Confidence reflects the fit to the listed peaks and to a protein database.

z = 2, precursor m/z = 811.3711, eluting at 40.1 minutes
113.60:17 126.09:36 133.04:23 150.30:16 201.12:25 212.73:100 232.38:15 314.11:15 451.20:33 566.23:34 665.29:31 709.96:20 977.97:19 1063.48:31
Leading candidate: DIC[Carbamidomethyl]K[Acetyl]GGNAVVDGC[Carbamidomethyl]SK (0.90)
PTMs: carbamidomethylation on C3, acetylation on K4 and carbamidomethylation on C13 | Theoretical neutral mass: 1620.7236 Da | Precursor mass error: +2.5 ppm | Cleavages seen: 4 of 14 | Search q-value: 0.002 | Neutral mass: 1620.728 Da | Residues the ladder does not order: D1-K4, G5-V9, G12-K15
Labelled peaks:
113.60 17 ?
126.09 36 imm. K(ac)-NH3
133.04 23 imm. C(cam)
150.30 16 ?
201.12 25 a2
212.73 100 ?
232.38 15 ?
314.11 15 ?
451.20 33 y4
566.23 34 y5
665.29 31 y6
709.96 20 ?
977.97 19 ?
1063.48 31 y11

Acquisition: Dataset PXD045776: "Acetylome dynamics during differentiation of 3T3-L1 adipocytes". The sample was sourced from Mus musculus. Conditions of this sample: strain: 3T3-L1; material: differentiating adipocyte cells; extract: acetyl-lysine peptide immunoaffinity enrichment. Protease used: trypsin. The instrument in this experiment was Q Exactive HF.